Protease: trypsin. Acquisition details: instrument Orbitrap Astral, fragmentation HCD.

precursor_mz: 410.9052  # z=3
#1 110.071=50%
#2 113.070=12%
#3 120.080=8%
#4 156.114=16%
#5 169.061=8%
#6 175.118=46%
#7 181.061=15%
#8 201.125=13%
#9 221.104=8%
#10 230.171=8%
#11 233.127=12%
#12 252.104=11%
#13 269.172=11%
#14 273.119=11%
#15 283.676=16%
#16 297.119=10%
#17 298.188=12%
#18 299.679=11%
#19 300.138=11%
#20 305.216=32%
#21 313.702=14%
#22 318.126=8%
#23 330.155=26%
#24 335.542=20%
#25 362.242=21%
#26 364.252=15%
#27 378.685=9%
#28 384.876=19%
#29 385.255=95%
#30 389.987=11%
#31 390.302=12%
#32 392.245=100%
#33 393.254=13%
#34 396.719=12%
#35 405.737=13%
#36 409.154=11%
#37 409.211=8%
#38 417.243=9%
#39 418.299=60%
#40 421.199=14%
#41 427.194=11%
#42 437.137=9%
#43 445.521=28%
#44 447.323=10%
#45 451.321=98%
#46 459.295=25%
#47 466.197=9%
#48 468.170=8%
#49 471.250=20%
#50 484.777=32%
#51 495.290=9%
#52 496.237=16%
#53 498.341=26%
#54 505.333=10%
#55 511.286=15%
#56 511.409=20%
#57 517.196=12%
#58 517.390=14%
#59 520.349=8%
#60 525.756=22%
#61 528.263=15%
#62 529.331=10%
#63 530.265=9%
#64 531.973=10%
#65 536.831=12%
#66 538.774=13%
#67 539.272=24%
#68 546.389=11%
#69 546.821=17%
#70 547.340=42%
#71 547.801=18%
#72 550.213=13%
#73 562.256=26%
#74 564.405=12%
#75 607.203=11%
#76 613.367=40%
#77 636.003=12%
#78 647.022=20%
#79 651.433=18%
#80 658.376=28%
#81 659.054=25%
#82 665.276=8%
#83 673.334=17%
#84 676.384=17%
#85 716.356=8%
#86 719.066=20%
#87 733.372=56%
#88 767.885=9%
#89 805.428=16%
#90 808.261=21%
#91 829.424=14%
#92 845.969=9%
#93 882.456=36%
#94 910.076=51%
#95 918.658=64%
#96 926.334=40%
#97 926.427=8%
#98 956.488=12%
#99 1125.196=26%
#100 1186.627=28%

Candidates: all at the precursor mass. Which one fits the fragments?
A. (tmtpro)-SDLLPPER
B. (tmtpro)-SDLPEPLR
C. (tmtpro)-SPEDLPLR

Option C.

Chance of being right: 0.98
Marked peaks: y1 175.12, y3 385.26, y4 498.34, y5 613.37, b1 392.25, b4 733.37, a1 364.25, cleaved tag 305.22